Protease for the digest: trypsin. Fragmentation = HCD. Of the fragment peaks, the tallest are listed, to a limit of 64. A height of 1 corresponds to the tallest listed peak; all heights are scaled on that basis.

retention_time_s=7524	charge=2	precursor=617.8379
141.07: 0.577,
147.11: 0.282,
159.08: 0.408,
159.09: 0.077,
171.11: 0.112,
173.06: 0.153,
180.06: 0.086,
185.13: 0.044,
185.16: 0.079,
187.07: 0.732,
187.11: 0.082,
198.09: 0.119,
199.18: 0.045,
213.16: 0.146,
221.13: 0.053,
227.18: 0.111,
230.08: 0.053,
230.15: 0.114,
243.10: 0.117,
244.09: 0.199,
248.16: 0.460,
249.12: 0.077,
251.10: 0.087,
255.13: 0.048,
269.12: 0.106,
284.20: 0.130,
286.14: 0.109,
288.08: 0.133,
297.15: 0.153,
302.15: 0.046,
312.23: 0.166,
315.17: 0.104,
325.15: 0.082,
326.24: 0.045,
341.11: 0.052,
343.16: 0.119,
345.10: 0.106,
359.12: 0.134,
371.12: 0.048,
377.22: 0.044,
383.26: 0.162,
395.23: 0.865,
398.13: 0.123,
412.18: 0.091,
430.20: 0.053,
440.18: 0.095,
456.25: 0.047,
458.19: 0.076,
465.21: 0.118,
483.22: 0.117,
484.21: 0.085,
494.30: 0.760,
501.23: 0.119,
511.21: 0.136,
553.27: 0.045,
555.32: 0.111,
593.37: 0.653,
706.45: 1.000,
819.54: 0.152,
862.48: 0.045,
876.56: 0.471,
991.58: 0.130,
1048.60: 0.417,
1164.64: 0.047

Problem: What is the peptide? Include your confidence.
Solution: ADGN[Deamidated]GLLVVFTK
Match probability: 99%

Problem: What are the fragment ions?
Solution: 147.11 = y1 +K; 248.16 = y2 +T; 395.23 = y3 +F; 494.30 = y4 +V; 593.37 = y5 +V; 706.45 = y6 +L; 819.54 = y7 +L; 876.56 = y8 +G; 991.58 = y9 +N[Deamidated]; 1048.60 = y10 +G; 187.07 = b2 +AD; 244.09 = b3 +G; 359.12 = b4 +N[Deamidated]; 230.15 = y2-H2O; 377.22 = y3-H2O; 341.11 = b4-H2O; 398.13 = b5-H2O; 511.21 = b6-H2O; 159.08 = a2; 171.11 = int GL; 173.06 = int DG; 185.16 = int LV-CO; 199.18 = int LL-CO; 213.16 = int LV; 221.13 = int FT-CO; 227.18 = int LL; 230.08 = int GN[Deamidated]G; 249.12 = int FT; 284.20 = int GLL; 286.14 = int N[Deamidated]GL; 288.08 = int DGN[Deamidated]; 312.23 = int LVV; 326.24 = int LLV; 343.16 = int GN[Deamidated]GL; 345.10 = int DGN[Deamidated]G; 383.26 = int GLLV

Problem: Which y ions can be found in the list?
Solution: y1, y2, y3, y4, y5, y6, y7, y8, y9 and y10.

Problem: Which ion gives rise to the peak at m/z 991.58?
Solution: It is y9 at m/z 991.58: the last 9 residues (NGLLVVFTK), charge 1+.